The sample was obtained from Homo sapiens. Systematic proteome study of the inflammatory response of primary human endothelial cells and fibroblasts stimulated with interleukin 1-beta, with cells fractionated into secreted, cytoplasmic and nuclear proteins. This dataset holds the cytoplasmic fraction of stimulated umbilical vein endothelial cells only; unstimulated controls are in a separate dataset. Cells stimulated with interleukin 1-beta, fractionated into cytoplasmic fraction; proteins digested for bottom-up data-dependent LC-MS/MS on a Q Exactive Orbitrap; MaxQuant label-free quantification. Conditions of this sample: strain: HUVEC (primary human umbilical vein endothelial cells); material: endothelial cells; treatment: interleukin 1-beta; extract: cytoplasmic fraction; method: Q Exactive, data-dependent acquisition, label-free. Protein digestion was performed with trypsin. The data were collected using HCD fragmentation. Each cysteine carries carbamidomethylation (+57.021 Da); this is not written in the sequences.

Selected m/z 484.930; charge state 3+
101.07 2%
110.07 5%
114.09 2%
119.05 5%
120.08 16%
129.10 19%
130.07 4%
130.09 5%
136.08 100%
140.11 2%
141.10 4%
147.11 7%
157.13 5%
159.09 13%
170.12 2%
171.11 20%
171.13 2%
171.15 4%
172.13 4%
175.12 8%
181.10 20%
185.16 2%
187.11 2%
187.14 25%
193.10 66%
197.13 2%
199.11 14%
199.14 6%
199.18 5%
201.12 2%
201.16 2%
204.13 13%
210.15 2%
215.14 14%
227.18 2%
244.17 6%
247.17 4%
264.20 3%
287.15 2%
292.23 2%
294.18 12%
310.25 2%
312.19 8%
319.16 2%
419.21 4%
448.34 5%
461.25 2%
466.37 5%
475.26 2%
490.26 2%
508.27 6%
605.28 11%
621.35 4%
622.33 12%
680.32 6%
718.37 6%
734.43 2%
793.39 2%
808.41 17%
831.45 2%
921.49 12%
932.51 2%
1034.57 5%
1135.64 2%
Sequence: GYPTLLWFRDGK, probability 0.90
Calculated mass: 1451.7561 Da
Share of listed intensity explained: 78%
Precursor neutral mass: 1451.768 Da
Identified fragments: 120.08 (F immonium) | 129.10 (y1-H2O+) | 130.09 (y1-NH3+) | 136.08 (Y immonium) | 147.11 (y1+) | 159.09 (W immonium) | 171.11 (int. PT-CO) | 181.10 (int. PT-H2O) | 187.11 (y2-NH3+) | 187.14 (int. TL-CO) | 193.10 (a2+) | 197.13 (int. TL-H2O) | 199.11 (int. PT) | 199.18 (int. LL-CO) | 204.13 (y2+) | 215.14 (int. TL) | 227.18 (int. LL) | 294.18 (int. PTL-H2O) | 312.19 (int. PTL) | 319.16 (y3+) | 419.21 (int. FRD) | 461.25 (y7++) | 475.26 (y4+) | 490.26 (int. WFR) | 605.28 (int. WFRD) | 622.33 (y5+) | 808.41 (y6+) | 831.45 (b7+) | 921.49 (y7+) | 1034.57 (y8+) | 1135.64 (y9+)